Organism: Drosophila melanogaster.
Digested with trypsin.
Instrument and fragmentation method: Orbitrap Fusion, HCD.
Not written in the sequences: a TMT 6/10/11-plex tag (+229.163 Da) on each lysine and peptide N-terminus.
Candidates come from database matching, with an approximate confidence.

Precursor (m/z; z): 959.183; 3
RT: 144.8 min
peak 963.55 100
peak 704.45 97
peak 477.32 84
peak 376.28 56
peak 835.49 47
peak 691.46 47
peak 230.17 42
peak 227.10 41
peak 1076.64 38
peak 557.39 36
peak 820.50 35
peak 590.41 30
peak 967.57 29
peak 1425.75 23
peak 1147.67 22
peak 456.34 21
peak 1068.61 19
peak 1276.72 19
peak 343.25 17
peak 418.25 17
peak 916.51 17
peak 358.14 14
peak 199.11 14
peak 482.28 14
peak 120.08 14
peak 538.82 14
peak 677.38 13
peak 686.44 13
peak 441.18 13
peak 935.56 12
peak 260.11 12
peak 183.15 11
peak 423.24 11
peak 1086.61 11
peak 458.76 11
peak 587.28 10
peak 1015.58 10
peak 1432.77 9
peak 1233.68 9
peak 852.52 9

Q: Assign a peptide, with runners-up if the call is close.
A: LLTFMQLAESSPEMTFETLTK
Est. probability: 99%

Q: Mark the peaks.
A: [(963.55, "b6"), (704.45, "b4"), (477.32, "y2"), (376.28, "y1"), (835.49, "b5"), (691.46, "y4"), (230.17, "tag ion"), (227.10, "int(PE)"), (1076.64, "b7"), (557.39, "b3"), (820.50, "y5"), (590.41, "y3"), (967.57, "y6"), (1425.75, "y10"), (1147.67, "b8"), (456.34, "b2"), (1068.61, "y7"), (1276.72, "b9"), (343.25, "b1"), (358.14, "int(PEM)"), (199.11, "int(PE-CO)"), (120.08, "immonium F"), (686.44, "b4-H2O"), (935.56, "a6"), (260.11, "int(MQ)"), (1432.77, "b11-H2O")]

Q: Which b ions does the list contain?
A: b1, b2, b3, b4, b5, b6, b7, b8 and b9.